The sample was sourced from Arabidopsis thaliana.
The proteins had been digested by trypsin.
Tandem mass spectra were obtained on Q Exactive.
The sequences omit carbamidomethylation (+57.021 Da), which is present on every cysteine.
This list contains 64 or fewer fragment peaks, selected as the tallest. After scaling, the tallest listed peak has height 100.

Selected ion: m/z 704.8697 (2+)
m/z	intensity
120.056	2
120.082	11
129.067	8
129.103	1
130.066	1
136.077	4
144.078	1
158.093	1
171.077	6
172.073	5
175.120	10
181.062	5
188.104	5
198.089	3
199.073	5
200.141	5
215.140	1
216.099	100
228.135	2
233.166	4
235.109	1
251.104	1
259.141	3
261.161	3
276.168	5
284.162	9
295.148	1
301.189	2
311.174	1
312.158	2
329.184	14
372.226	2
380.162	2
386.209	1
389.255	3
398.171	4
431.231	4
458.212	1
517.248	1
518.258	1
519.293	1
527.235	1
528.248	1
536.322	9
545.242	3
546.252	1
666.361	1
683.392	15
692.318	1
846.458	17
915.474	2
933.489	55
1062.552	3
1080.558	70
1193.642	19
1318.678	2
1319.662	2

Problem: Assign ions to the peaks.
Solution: 175.120 [y1 +R]; 276.168 [y2 +T]; 389.255 [y3 +L]; 536.322 [y4 +F]; 683.392 [y5 +F]; 846.458 [y6 +Y]; 933.489 [y7 +S]; 1080.558 [y8 +F]; 1193.642 [y9 +I]; 216.099 [b2 +TN]; 329.184 [b3 +I]; 158.093 [y1-NH3]; 259.141 [y2-NH3]; 372.226 [y3-NH3]; 519.293 [y4-NH3]; 666.361 [y5-NH3]; 915.474 [y7-H2O]; 1062.552 [y8-H2O]; 198.089 [b2-H2O]; 199.073 [b2-NH3]; 311.174 [b3-H2O]; 312.158 [b3-NH3]; 188.104 [a2]; 301.189 [a3]; 200.141 [int NI-CO]; 215.140 [int LT]; 228.135 [int NI]; 233.166 [int IF-CO]; 235.109 [int FS]; 251.104 [int SY]; 261.161 [int IF]; 295.148 [int FF]; 380.162 [int FSY-H2O]; 398.171 [int FSY]; 458.212 [int YFF]; 545.242 [int FSYF]; 120.082 [imm F]; 136.077 [imm Y]

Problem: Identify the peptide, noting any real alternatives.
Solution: TNIFSYFFLTR [99%]

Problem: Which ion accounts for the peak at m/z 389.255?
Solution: That's y3 at m/z 389.255, in other words the last 3 residues (LTR), charge 1+.

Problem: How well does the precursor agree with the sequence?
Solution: With a calculated m/z of 704.8666, the error comes to +4.4 ppm.